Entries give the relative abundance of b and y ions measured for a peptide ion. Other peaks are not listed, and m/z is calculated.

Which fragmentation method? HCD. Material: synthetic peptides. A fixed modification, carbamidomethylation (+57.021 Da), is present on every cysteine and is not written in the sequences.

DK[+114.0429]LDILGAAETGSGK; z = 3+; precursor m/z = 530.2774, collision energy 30
147.113: 3 y1
204.134: 6 y2
291.166: 6 y3
325.161: 4 y7^2+
348.188: 16 y4
350.187: 1 b5^2+
358.172: 6 b2
360.680: 3 y8^2+
389.190: 1 y9^2+
406.729: 3 b6^2+
435.240: 5 b7^2+
445.733: 3 y10^2+
449.235: 37 y5
470.759: 2 b8^2+
471.256: 10 b3
502.275: 1 y11^2+
578.278: 41 y6
586.283: 20 b4
649.315: 56 y7
699.367: 79 b5
720.352: 17 y8
777.374: 100 y9
812.451: 7 b6
869.473: 19 b7
890.458: 5 y10
940.510: 7 b8
1011.547: 1 b9

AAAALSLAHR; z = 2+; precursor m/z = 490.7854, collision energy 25
143.081: 23 b2
175.119: 11 y1
214.119: 41 b3
285.156: 43 b4
312.178: 11 y2
348.711: 11 y6^2+
383.215: 23 y3
384.230: 24 y7^2+
398.240: 16 b5
419.748: 69 y8^2+
455.267: 18 y9^2+
485.272: 6 b6
496.299: 24 y4
583.331: 100 y5
598.356: 1 b7
669.393: 1 b8
696.415: 61 y6
767.452: 32 y7
806.452: 4 b9
838.489: 27 y8

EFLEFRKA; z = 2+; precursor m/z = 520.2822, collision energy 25
218.150: 6 y2
277.118: 53 b2
325.685: 7 y5^2+
374.251: 14 y3
382.227: 53 y6^2+
390.202: 12 b3
455.761: 40 y7^2+
475.758: 18 b7^2+
519.245: 5 b4
521.319: 62 y4
650.362: 89 y5
763.446: 100 y6
822.414: 4 b6
910.515: 3 y7

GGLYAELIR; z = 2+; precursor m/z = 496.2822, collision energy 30
115.050: 1 b2
175.119: 10 y1
228.134: 24 b3
288.203: 7 y2
382.719: 6 y6^2+
391.198: 2 b4
401.287: 14 y3
462.235: 1 b5
530.330: 39 y4
601.367: 100 y5
764.430: 82 y6
877.514: 2 y7

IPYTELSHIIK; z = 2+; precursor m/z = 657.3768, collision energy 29
147.113: 8 y1
211.144: 11 b2
260.197: 9 y2
373.281: 2 y3
374.207: 3 b3
470.777: 1 y8^2+
471.240: 14 b8^2+
475.255: 2 b4
510.340: 4 y4
527.782: 9 b9^2+
552.308: 6 y9^2+
584.324: 2 b10^2+
597.372: 7 y5
600.835: 100 y10^2+
604.298: 3 b5
710.456: 7 y6
839.499: 10 y7
940.546: 31 y8
941.473: 10 b8
1054.557: 8 b9
1103.609: 30 y9
1167.641: 2 b10
1200.662: 11 y10

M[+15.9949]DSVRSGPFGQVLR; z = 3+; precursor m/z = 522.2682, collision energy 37
175.119: 52 y1
263.070: 15 b2
288.203: 22 y2
303.139: 2 b5^2+
350.102: 3 b3
375.166: 5 b7^2+
387.271: 28 y3
408.740: 6 y7^2+
423.692: 2 b8^2+
515.330: 22 y4
558.817: 18 y10^2+
572.352: 100 y5
608.352: 43 y11^2+
639.301: 3 b12^2+
651.867: 88 y12^2+
709.381: 60 y13^2+
719.420: 48 y6
749.325: 22 b7
816.473: 15 y7
873.494: 14 y8
960.526: 18 y9

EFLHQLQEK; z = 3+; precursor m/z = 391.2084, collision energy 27
147.113: 18 y1
259.153: 2 y4^2+
276.155: 8 y2
391.711: 100 y6^2+
404.214: 11 y3
448.253: 50 y7^2+
517.298: 11 y4
521.788: 5 y8^2+
645.357: 27 y5
782.416: 5 y6

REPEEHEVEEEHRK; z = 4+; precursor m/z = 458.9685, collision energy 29
147.113: 6 y1
220.640: 14 y3^2+
285.161: 23 y4^2+
286.151: 23 b2
389.678: 23 b6^2+
398.195: 14 y9^3+
440.273: 24 y3
441.209: 25 y10^3+
454.199: 40 b7^2+
463.738: 8 y7^2+
503.733: 8 b8^2+
512.246: 45 b4
516.574: 100 y12^3+
528.259: 39 y8^2+
568.254: 23 b9^2+
596.789: 15 y9^2+
632.776: 10 b10^2+
641.289: 32 b5
661.310: 10 y10^2+
725.831: 9 y11^2+
827.401: 13 y6

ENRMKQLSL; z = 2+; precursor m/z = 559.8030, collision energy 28
132.102: 20 y1
219.134: 82 y2
332.218: 17 y3
394.198: 33 b6^2+
400.194: 13 b3
450.740: 100 b7^2+
460.277: 13 y4
494.256: 68 b8^2+
531.234: 24 b4
588.372: 6 y5
659.329: 73 b5
719.412: 6 y6
787.388: 73 b6
900.472: 48 b7
987.504: 5 b8

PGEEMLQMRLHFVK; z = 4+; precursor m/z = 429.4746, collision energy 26
147.113: 23 y1
155.081: 8 b2
197.128: 3 y3^2+
215.136: 2 y5^3+
246.181: 15 y2
265.658: 1 y4^2+
284.124: 23 b3
353.536: 5 y8^3+
391.230: 7 y9^3+
393.250: 14 y3
400.250: 4 y6^2+
413.167: 81 b4
434.911: 1 y10^3+
441.550: 2 b11^3+
465.771: 54 y7^2+
529.800: 100 y8^2+
530.309: 71 y4
536.749: 8 b9^2+
544.207: 56 b5
586.342: 58 y9^2+
593.291: 5 b10^2+
651.862: 14 y10^2+
657.291: 6 b6
661.821: 6 b11^2+
716.384: 24 y11^2+
930.534: 2 y7